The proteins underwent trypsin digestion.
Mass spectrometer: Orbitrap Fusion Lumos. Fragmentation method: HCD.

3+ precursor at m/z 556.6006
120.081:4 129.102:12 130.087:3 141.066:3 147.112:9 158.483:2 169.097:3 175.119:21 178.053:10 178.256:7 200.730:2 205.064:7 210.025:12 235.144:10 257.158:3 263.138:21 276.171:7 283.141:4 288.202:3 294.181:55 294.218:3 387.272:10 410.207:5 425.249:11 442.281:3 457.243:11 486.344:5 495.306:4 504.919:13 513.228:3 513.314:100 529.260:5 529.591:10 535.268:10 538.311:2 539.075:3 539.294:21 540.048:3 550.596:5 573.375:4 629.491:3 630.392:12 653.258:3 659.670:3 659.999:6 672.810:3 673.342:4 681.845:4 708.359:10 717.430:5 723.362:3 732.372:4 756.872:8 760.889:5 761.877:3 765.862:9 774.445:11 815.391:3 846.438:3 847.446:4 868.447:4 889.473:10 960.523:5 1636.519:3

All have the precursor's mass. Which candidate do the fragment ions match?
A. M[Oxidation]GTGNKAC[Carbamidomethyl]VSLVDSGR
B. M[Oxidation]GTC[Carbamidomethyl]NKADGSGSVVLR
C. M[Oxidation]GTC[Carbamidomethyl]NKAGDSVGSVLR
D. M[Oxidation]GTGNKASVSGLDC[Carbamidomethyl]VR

Final answer: B, M[Oxidation]GTC[Carbamidomethyl]NKADGSGSVVLR. Count the b and y ions that match: 5 for A, 14 for B, 11 for C and 5 for D.

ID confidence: very strong, 99%
Explained peaks: 141.066 -> b2-CH4SO | 175.119 -> y1 | 205.064 -> b2 | 288.202 -> y2 | 387.272 -> y3 | 486.344 -> y4 | 535.268 -> prec-CH4SO 3+ | 550.596 -> prec-H2O 3+ | 573.375 -> y5 | 630.392 -> y6 | 673.342 -> y13-NH3 2+ | 681.845 -> y13 2+ | 717.430 -> y7 | 723.362 -> y14-H2O 2+ | 732.372 -> y14 2+ | 760.889 -> y15 2+ | 774.445 -> y8 | 889.473 -> y9 | 960.523 -> y10